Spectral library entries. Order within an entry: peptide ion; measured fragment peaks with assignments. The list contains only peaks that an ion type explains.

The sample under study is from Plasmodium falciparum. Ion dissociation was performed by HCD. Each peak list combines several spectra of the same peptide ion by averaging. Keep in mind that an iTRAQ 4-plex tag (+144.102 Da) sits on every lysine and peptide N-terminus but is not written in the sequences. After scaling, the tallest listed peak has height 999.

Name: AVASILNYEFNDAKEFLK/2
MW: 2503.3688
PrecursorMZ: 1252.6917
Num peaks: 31
136.076 76 immonium Y
145.108 180 cleaved tag
188.151 100 a1
201.123 40 SI internal
216.147 239 b1
254.150 53 ASI-H2O internal
272.161 46 ASI internal
287.221 110 a2
291.216 428 y1
315.216 437 b2
358.260 77 a3
386.253 747 b3
404.300 160 y2
445.290 78 a4
455.274 854 b4-H2O
473.285 999 b4
551.369 175 y3
558.373 123 a5
568.359 753 b5-H2O
586.370 349 b5
680.411 112 y4
699.455 345 b6
813.496 250 b7
903.476 69 y12 2+
952.611 116 y5
976.562 71 b8
1023.649 282 y6
1105.599 73 b9
1138.674 74 y7
1244.187 203 p-NH3 2+
1399.780 76 y9
Certainty: confident

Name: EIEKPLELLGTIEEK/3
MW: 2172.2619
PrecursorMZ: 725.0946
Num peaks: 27
145.108 252 cleaved tag
187.144 63 TI-CO internal
215.139 68 TI internal
246.157 94 a1
274.152 160 b1
291.215 653 y1
394.742 197 b4 2+
402.248 208 y2-H2O
420.258 301 y2
499.811 226 b6 2+
516.280 107 b3
531.291 136 y3-H2O
549.301 303 y3
564.332 999 b7 2+
620.874 555 b8 2+
644.376 97 y4-H2O
662.385 173 y4
677.417 116 b9 2+
705.927 80 b10 2+
719.094 66 p-H2O 3+
747.445 74 b11-H2O 2+
763.434 100 y5
788.479 136 b4
802.445 61 y6-H2O
820.455 391 y6
933.540 126 y7
1127.657 72 b7
Certainty: confident

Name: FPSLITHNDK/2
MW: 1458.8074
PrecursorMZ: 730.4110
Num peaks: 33
110.072 77 immonium H
145.109 999 cleaved tag
185.093 58 PS internal
239.115 55 TH internal
264.184 281 a1
280.166 97 PSL-H2O internal
291.216 608 y1
292.179 485 b1
298.177 160 PSL internal
367.138 56 HND internal
406.243 157 y2
411.262 56 PSLI internal
458.253 72 b3-H2O
468.186 94 THND internal
476.263 132 b3
503.260 48 y3-NH3
520.287 401 y3
561.354 81 a4
571.339 110 b4-H2O
584.828 177 y9 2+
589.349 170 b4
649.370 64 PSLITH internal
657.346 471 y4
702.433 92 b5
740.384 48 y5-H2O
758.395 587 y5
785.471 52 b6-H2O
871.479 218 y6
984.563 93 y7
1071.595 114 y8
1150.637 59 y9-H2O
1151.626 80 y9-H2O iso1
1168.648 682 y9
Certainty: confident

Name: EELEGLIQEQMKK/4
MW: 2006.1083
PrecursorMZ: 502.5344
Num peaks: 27
145.108 237 cleaved tag
240.098 86 QE-H2O internal
242.150 88 IQ internal
246.157 107 a1
258.109 102 QE internal
274.153 262 b1
282.210 112 y2 2+
291.216 714 y1
347.731 184 y3 2+
375.202 103 a2
403.196 635 b2
403.245 265 y4-NH3 2+
411.761 230 y4 2+
467.277 234 y5-H2O 2+
476.282 427 y5 2+
488.285 173 a3
516.281 533 b3
531.306 365 y6-H2O 2+
531.800 964 y6-NH3 2+
540.312 420 y6 2+
563.415 128 y2
596.855 237 y7 2+
645.324 237 b4
694.456 105 y3
702.346 999 b5
787.435 121 a6
815.430 179 b6
Certainty: confident